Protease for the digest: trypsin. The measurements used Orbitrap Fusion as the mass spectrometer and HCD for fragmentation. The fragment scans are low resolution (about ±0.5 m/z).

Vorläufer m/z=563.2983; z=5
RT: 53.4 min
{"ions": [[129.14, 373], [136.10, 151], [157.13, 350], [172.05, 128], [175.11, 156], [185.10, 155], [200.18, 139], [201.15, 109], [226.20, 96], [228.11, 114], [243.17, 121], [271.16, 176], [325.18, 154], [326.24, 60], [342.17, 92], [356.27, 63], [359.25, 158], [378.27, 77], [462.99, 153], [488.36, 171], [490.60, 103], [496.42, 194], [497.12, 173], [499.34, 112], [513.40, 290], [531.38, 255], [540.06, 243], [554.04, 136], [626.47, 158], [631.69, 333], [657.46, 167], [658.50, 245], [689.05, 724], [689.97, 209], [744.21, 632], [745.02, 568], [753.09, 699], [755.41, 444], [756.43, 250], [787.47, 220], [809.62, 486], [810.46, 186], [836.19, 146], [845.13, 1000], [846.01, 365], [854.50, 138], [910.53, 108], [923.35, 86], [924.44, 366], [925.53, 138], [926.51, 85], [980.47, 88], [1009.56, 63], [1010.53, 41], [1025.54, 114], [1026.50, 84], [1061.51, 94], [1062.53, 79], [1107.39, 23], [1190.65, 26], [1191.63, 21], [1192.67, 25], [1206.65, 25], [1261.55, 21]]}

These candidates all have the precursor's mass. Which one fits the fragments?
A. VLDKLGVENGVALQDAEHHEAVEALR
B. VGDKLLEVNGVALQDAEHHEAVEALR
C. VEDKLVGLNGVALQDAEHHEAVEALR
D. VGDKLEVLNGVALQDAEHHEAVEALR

B, namely VGDKLLEVNGVALQDAEHHEAVEALR.

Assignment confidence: 99%
Peaks accounted for:
| m/z | ion |
|---|---|
| 845.13 | y15²⁺ |
| 689.05 | y12²⁺ |
| 753.09 | y13²⁺ |
| 809.62 | y14²⁺ |
| 755.41 | b7 |
| 129.14 | a2 |
| 924.44 | y8 |
| 157.13 | b2 |
| 631.69 | y11²⁺ |
| 513.40 | b5 or b10²⁺ |
| 531.38 | y9²⁺ |
| 756.43 | b7 13C |
| 658.50 | y6 |
| 540.06 | y14³⁺ |
| 787.47 | y7 |
| 271.16 | y2-NH3 |
| 488.36 | y4 |
| 359.25 | y3 |
| 626.47 | b6 |
| 175.11 | y1 |
| 462.99 | y8²⁺ |
| 925.53 | y8 13C |
| 854.50 | b8 |
| 1025.54 | b10 |
| 1061.51 | y9 |
| 342.17 | y3-NH3 |
| 980.47 | y18²⁺ |
| 923.35 | y17²⁺ |
| 1026.50 | b10 13C |
| 1062.53 | y9 13C |
| 378.27 | b7²⁺ |
| 1190.65 | y10 |
| 1191.63 | y10 13C |
| 1261.55 | y11 |